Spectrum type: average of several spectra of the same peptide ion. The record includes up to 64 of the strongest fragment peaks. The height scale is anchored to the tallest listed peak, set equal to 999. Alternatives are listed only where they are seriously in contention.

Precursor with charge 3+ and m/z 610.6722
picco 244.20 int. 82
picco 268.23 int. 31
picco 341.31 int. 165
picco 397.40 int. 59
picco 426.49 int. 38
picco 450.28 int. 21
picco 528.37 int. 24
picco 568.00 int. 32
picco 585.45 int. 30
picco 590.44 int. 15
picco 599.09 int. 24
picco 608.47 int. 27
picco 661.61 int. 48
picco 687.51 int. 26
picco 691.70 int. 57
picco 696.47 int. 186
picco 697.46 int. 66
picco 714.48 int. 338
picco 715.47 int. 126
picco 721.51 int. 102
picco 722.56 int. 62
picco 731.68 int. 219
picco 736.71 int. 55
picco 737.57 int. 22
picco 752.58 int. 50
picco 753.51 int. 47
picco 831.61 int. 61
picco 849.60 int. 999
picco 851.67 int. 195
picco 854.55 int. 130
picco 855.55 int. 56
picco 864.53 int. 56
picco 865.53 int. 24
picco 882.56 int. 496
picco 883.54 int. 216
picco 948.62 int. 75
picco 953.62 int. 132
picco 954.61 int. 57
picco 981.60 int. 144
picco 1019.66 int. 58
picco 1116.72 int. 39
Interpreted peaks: 244.20 is y2; 341.31 is y3; 752.58 is y7; 849.60 is y8; 948.62 is y9; 1019.66 is y10; 1116.72 is y11; 691.70 is y14++; 714.48 is b6; 882.56 is b8; 981.60 is b9; 661.61 is b12++; 831.61 is y8-H2O; 585.45 is y12-H2O++; 528.37 is b4-H2O; 696.47 is b6-H2O; 864.53 is b8-H2O; 854.55 is a8; 953.62 is a9; 715.47 is b6 isotope; 883.54 is b8 isotope
Best match: EYRPPAPAVPSRPAPPK (high)
Molecular formula: C84H132N24O22
Monoisotopic mass: 1828.9948 Da
Intensity explained: 75%
Cleavages seen: 9 of 16
Residues the ladder does not order: E1-R3, P4-A6, S11-R12, P13-A14, P16-K17

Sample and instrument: Derived from Zea mays. Fragmented by HCD. Fragments were measured at unit resolution, so match them within 0.5 m/z.